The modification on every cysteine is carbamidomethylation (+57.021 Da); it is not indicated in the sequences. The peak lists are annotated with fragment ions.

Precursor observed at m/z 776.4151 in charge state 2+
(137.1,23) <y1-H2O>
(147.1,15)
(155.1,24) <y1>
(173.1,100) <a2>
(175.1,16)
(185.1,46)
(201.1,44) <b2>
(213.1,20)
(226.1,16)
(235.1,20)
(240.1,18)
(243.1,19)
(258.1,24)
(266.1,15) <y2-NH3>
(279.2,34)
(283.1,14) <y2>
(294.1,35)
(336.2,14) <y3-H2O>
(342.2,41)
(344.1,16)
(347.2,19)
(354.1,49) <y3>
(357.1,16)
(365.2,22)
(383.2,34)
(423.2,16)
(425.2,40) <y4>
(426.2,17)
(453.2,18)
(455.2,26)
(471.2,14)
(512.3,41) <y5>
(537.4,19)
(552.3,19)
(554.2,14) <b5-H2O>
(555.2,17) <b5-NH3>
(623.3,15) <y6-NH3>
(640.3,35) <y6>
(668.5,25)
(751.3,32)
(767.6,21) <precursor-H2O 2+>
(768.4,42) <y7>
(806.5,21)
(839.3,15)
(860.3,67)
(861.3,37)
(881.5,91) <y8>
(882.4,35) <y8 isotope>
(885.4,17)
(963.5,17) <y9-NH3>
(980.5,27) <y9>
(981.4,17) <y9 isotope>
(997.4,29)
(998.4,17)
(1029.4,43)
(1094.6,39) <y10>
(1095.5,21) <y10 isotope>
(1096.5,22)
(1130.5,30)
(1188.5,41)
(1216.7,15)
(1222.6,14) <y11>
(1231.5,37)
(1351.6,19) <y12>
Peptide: TVEQNVLQQSAAQK[Label:13C(6)15N(2)]
Confidence: secure, 99%
Precursor error: +0.8 ppm
Intensity explained: 44%
Bond coverage: 12 of 13
Protein match: Ubiquitin carboxyl-terminal hydrolase 25 (USP25, Q9UHP3)
Position in protein: 2-15
Species: Homo sapiens
Order not shown by the fragments: T1-V2

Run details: The origin of the sample is Homo sapiens. The experiment used Orbitrap Fusion as its mass spectrometer. Fragments were measured at unit resolution, so match them within 0.5 m/z.